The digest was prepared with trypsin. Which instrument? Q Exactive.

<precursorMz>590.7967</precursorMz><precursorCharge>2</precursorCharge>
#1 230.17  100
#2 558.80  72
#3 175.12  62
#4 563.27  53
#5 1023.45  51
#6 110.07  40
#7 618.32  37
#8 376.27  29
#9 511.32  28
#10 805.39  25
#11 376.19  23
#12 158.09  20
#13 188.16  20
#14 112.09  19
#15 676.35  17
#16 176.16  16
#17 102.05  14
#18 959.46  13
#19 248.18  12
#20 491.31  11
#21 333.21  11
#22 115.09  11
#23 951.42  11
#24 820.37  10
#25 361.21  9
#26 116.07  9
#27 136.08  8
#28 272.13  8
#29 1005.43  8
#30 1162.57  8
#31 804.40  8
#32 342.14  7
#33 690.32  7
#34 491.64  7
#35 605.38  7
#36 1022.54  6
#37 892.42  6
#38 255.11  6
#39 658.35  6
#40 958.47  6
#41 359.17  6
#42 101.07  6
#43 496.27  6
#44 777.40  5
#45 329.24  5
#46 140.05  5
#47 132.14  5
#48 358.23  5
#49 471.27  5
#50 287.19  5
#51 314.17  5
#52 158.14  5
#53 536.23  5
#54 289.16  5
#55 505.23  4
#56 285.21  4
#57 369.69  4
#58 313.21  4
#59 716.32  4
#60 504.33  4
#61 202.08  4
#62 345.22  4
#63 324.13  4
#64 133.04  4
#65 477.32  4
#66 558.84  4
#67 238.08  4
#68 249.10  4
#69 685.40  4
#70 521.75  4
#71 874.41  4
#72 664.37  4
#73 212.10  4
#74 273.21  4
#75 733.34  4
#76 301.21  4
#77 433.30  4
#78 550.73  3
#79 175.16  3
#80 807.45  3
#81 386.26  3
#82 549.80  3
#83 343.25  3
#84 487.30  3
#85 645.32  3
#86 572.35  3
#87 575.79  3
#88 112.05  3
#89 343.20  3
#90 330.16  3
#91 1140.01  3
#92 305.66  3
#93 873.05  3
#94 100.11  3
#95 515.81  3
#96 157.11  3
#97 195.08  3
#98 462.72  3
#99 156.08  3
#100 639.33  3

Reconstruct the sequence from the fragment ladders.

The uncharged mass of the precursor at m/z 590.7967 (2+) is 1179.579 Da.

Beginning at water plus a proton (19.018), read the y ions from the C-terminus:
y1 175.12: +156.10 = R
y2 289.16: +114.04 = N
y3 376.19: +87.03 = S
y4 505.23: +129.04 = E
y5 618.32: +113.09 = L/I
y6 733.34: +115.02 = D
y7 820.37: +87.03 = S
From the end of the y ladder to the whole peptide (MH+): 360.22 = M with the terminal +229.16

In the b series, reading runs from the N-terminus and begins at a proton (1.007):
b1 361.21: +360.20 = M with the terminal +229.16
b3 563.27: +202.06 = a gap (could be A + M, or D + S, in either order)
b4 676.35: +113.08 = L/I
b5 805.39: +129.04 = E
b6 892.42: +87.03 = S
Last b ion to MH+ minus water: 270.16 = a gap (could be N + R, in either order)

The peptide matched here is [TMT6plex]-MSDIESNR; its mass is calculated as 1179.576 Da. The mass differences alone cannot distinguish L from I.

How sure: 0.99
Peak identities: immonium E (102.05) | immonium R-NH3 (112.09) | y1-H2O (157.11) | y1-NH3 (158.09) | y1 (175.12) | cleaved tag (230.17) | y2-NH3 (272.13) | y2 (289.16) | int(IES) (330.16) | a1 (333.21) | y3-NH3 (359.17) | b1 (361.21) | y3 (376.19) | y4 (505.23) | b3 (563.27) | y5 (618.32) | b4 (676.35) | y6-NH3 (716.32) | y6 (733.34) | a5 (777.40) | b5 (805.39) | y7 (820.37) | b6-H2O (874.41) | b6 (892.42)